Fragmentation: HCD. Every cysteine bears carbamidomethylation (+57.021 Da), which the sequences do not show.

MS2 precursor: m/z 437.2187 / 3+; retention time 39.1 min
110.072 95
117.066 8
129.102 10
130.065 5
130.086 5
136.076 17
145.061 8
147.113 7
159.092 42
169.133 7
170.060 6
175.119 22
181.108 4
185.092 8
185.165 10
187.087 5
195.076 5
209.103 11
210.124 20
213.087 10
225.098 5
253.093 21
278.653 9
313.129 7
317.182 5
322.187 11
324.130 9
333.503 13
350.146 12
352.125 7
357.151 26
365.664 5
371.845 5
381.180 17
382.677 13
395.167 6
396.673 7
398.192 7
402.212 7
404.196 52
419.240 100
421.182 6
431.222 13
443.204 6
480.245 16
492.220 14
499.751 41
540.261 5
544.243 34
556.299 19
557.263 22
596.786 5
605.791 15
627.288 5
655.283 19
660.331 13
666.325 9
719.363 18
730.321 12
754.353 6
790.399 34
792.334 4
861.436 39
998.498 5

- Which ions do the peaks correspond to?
  y1 +R 175.119
y2 +F 322.187
y3 +P 419.240
y3 2+ 210.124
y4 +H 556.299
y4 2+ 278.653
y5 +Y 719.363
y6 +A 790.399
y7 +A 861.436
y7 2+ 431.222
y8 +H 998.498
y8 2+ 499.751
y8 3+ 333.503
y9 2+ +D 557.263
y9 3+ 371.845
y10 2+ +P 605.791
y10 3+ 404.196
b7 754.353
y3-NH3 402.212
y10-H2O 2+ 596.786
a2 169.133
int(HA-CO) 181.108
int(PD-CO) 185.092
int(HA) 209.103
int(PD) 213.087
int(DH-CO) 225.098
int(DH) 253.093
int(DHA) 324.130
int(PDH) 350.146
int(DHAA) 395.167
int(PDHA) 421.182
int(HAAY) 443.204
int(PDHAA) 492.220
int(PDHAAY) 655.283
imm(H) 110.072
imm(Y) 136.076

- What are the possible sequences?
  {"VPDHAAYHPFR": "very high, 99%"}